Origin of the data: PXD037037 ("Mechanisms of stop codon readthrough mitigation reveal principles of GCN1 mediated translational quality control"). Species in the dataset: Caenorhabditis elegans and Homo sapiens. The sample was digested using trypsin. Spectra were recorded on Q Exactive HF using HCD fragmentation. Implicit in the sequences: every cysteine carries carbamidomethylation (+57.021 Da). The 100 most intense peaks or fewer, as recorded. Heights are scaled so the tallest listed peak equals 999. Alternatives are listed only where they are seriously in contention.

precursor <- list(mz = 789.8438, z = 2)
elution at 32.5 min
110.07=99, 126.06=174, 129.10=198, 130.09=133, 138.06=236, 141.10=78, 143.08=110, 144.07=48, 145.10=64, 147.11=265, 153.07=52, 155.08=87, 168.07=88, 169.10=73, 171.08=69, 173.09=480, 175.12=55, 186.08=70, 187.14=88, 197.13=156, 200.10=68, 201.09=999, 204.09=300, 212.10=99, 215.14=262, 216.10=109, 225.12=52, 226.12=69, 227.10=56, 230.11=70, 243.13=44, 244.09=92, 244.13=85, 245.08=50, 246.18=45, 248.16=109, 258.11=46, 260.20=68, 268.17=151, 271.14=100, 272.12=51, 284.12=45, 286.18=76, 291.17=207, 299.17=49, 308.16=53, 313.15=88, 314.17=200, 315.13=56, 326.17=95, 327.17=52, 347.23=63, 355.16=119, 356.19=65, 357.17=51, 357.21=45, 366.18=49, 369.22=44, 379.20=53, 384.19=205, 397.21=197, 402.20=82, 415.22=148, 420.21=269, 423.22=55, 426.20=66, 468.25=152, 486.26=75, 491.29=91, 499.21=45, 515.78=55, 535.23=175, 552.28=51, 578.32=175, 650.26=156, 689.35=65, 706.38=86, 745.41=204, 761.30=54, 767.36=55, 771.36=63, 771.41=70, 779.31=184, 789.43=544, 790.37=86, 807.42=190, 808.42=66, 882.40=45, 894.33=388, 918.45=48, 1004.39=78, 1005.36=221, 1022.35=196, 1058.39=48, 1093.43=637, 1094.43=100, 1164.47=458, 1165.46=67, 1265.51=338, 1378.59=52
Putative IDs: {"AELTAAQDEDDEGSK": 0.99}
Mods: none; Matched intensity: 58%; Cleavages seen: 11 of 14; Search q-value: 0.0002; From protein: LRRCT domain-containing protein (lron-7, A0A4V0IJI7); Measured neutral mass: 1577.673 Da; Order not shown by the fragments: A1-E2, A6-Q7, G13-S14
Matched peaks:
  129.10 y(1)-H2O
  130.09 y(1)-NH3
  143.08 internal-AA
  147.11 y(1)
  173.09 a(2)
  187.14 internal-LT-CO
  197.13 internal-LT-H2O
  200.10 internal-AQ
  201.09 b(2)
  215.14 internal-LT
  216.10 internal-QD-CO
  225.12 internal-EL-H2O
  226.12 internal-TAA-H2O
  243.13 internal-EL
  244.09 internal-QD
  244.13 internal-TAA
  245.08 internal-DE
  271.14 internal-AAQ
  286.18 a(3)
  291.17 y(3)
  314.17 b(3)
  315.13 internal-AQD
  357.21 internal-LTAA
  397.21 b(4)-H2O
  402.20 y(4)-H2O
  415.22 b(4)
  420.21 y(4)
  468.25 b(5)-H2O
  486.26 b(5)
  535.23 y(5)
  650.26 y(6)
  761.30 y(7)-H2O
  779.31 y(7)
  894.33 y(8)
  1005.36 y(9)-NH3
  1093.43 y(10)
  1094.43 y(10) iso1
  1164.47 y(11)
  1165.46 y(11) iso1
  1265.51 y(12)
  1378.59 y(13)